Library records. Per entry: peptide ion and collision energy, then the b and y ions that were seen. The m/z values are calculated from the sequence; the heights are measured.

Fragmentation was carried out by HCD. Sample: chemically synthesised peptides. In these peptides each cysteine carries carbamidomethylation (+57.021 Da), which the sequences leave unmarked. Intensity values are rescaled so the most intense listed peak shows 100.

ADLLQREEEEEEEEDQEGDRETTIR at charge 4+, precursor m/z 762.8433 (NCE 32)
-----
(175.119,31) (y1)
(187.071,22) (b2)
(288.203,2) (y2)
(300.155,58) (b3)
(388.225,35) (y6²⁺)
(413.239,7) (b4)
(474.249,39) (y8²⁺)
(478.246,5) (b8²⁺)
(490.298,12) (y4)
(538.770,13) (y9²⁺)
(542.767,6) (b9²⁺)
(602.799,96) (y10²⁺)
(607.288,7) (b10²⁺)
(619.341,5) (y5)
(660.313,60) (y11²⁺)
(671.810,2) (b11²⁺)
(697.399,7) (b6)
(724.834,80) (y12²⁺)
(775.442,8) (y6)
(789.356,100) (y13²⁺)
(826.442,10) (b7)
(836.692,28) (y20³⁺)
(853.877,82) (y14²⁺)
(879.378,81) (y21³⁺)
(917.073,77) (y22³⁺)
(918.398,58) (y15²⁺)
(954.767,39) (y23³⁺)
(982.919,24) (y16²⁺)
(993.110,17) (y24³⁺)
(1047.441,14) (y17²⁺)
(1084.527,28) (b9)
(1111.962,4) (y18²⁺)
(1176.483,6) (y19²⁺)
(1213.570,20) (b10)
(1342.612,10) (b11)
(1471.655,5) (b12)
-----

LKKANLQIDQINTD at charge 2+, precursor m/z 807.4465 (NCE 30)
-----
(235.092,81) (y2)
(242.186,36) (b2)
(349.135,64) (y3)
(370.281,13) (b3)
(441.318,28) (b4)
(462.219,12) (y4)
(512.811,24) (b9²⁺)
(555.361,25) (b5)
(576.840,74) (b10²⁺)
(590.278,20) (y5)
(633.382,55) (b11²⁺)
(668.445,62) (b6)
(690.404,88) (b12²⁺)
(740.928,51) (b13²⁺)
(796.504,66) (b7)
(909.588,69) (b8)
(946.448,15) (y8)
(1024.615,93) (b9)
(1152.674,78) (b10)
(1265.758,100) (b11)
(1372.707,13) (y12)
(1379.801,24) (b12)
-----

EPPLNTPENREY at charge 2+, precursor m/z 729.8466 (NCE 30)
-----
(227.103,7) (b2)
(324.155,2) (b3)
(437.239,2) (b4)
(454.709,3) (y7²⁺)
(511.731,2) (y8²⁺)
(551.282,3) (b5)
(568.273,2) (y9²⁺)
(581.268,2) (y4)
(616.799,11) (y10²⁺)
(665.325,28) (y11²⁺)
(807.363,17) (y6)
(908.411,100) (y7)
(1022.454,26) (y8)
(1135.538,6) (y9)
(1232.591,31) (y10)
-----

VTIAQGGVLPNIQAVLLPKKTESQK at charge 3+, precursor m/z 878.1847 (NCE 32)
-----
(147.113,11) (y1)
(201.123,23) (b2)
(314.207,12) (b3)
(362.203,5) (y3)
(385.245,10) (b4)
(592.294,4) (y5)
(720.389,9) (y6)
(791.980,5) (y14²⁺)
(897.528,100) (y16²⁺)
(945.536,73) (y8)
(954.070,50) (y17²⁺)
(1003.604,10) (y18²⁺)
(1032.115,13) (y19²⁺)
(1058.620,17) (y9)
(1060.625,53) (y20²⁺)
(1160.173,18) (y22²⁺)
(1171.704,21) (y10)
(1270.773,15) (y11)
(1341.810,17) (y12)
(1469.869,9) (y13)
(1794.048,13) (y16)
-----

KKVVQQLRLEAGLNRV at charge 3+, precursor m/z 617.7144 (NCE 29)
-----
(118.086,2) (y1)
(129.102,35) (b2²⁺)
(257.197,10) (b2)
(356.266,8) (b3)
(455.334,3) (b4)
(490.822,2) (b8²⁺)
(514.304,2) (y9²⁺)
(558.336,2) (y5)
(570.846,3) (y10²⁺)
(611.885,2) (b10²⁺)
(629.373,5) (y6)
(634.875,6) (y11²⁺)
(698.905,21) (y12²⁺)
(748.439,53) (y13²⁺)
(789.478,2) (b14²⁺)
(797.973,100) (y14²⁺)
(862.021,40) (y15²⁺)
(867.529,2) (b15²⁺)
(871.500,1) (y8)
-----

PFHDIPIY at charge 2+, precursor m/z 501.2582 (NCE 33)
-----
(182.081,71) (y1)
(249.111,4) (b4²⁺)
(295.165,6) (y2)
(305.653,8) (b5²⁺)
(354.179,35) (b6²⁺)
(382.187,10) (b3)
(392.218,14) (y3)
(497.214,86) (b4)
(610.298,100) (b5)
(707.351,24) (b6)
(820.435,11) (b7)
-----

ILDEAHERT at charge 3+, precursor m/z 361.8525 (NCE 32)
-----
(271.638,77) (y4²⁺)
(276.167,32) (y2)
(307.156,40) (y5²⁺)
(371.678,16) (y6²⁺)
(405.209,70) (y3)
(429.191,43) (y7²⁺)
(485.733,13) (y8²⁺)
(542.268,83) (y4)
(613.305,100) (y5)
(742.348,66) (y6)
(857.375,78) (y7)
-----

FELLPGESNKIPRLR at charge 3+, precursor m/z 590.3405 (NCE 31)
-----
(175.119,1) (y1)
(277.118,30) (b2)
(390.202,21) (b3)
(492.309,2) (y8²⁺)
(503.286,2) (b4)
(541.357,1) (y4)
(585.341,4) (y10²⁺)
(633.867,100) (y11²⁺)
(690.410,14) (y12²⁺)
(746.952,19) (y13²⁺)
(811.473,3) (y14²⁺)
-----

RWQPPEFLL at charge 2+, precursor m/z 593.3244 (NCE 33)
-----
(132.102,10) (y1)
(245.186,14) (y2)
(284.653,5) (b4²⁺)
(333.180,1) (b5²⁺)
(343.188,3) (b2)
(397.701,2) (b6²⁺)
(471.246,54) (b3)
(527.777,2) (b8²⁺)
(568.299,3) (b4)
(618.350,2) (y5)
(715.403,20) (y6)
(794.394,86) (b6)
(941.463,100) (b7)
(1054.547,18) (b8)
-----

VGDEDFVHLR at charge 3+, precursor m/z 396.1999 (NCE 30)
-----
(157.097,10) (b2)
(175.119,31) (y1)
(213.135,10) (y3²⁺)
(262.669,5) (y4²⁺)
(272.124,2) (b3)
(288.203,36) (y2)
(336.203,16) (y5²⁺)
(393.716,16) (y6²⁺)
(401.167,1) (b4)
(425.262,100) (y3)
(458.238,19) (y7²⁺)
(506.740,2) (b9²⁺)
(515.751,15) (y8²⁺)
(524.330,64) (y4)
(544.262,38) (y9²⁺)
(663.262,2) (b6)
(671.399,49) (y5)
(786.426,54) (y6)
(915.468,16) (y7)
-----

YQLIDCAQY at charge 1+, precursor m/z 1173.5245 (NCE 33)
-----
(292.129,100) (b2)
(310.140,6) (y2)
(381.177,2) (y3)
(405.213,45) (b3)
(518.297,3) (b4)
(541.208,1) (y4)
(633.324,3) (b5)
(864.392,2) (b7)
-----

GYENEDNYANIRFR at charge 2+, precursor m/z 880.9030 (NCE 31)
-----
(175.119,14) (y1)
(221.092,7) (b2)
(322.187,8) (y2)
(350.135,1) (b3)
(464.178,1) (b4)
(470.262,2) (y7²⁺)
(527.283,100) (y8²⁺)
(584.797,16) (y9²⁺)
(649.318,2) (y10²⁺)
(705.415,2) (y5)
(706.339,28) (y11²⁺)
(708.247,4) (b6)
(770.861,9) (y12²⁺)
(776.453,2) (y6)
(939.516,2) (y7)
(985.353,1) (b8)
(1053.559,7) (y8)
(1283.517,1) (b11)
(1439.619,2) (b12)
(1586.687,5) (b13)
-----

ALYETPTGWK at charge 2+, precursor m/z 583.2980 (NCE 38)
-----
(147.113,26) (y1)
(185.128,27) (b2)
(294.661,5) (y5²⁺)
(333.192,21) (y2)
(348.192,3) (b3)
(390.214,37) (y3)
(491.261,19) (y4)
(588.314,100) (y5)
(689.362,48) (y6)
(818.404,23) (y7)
(981.468,34) (y8)
-----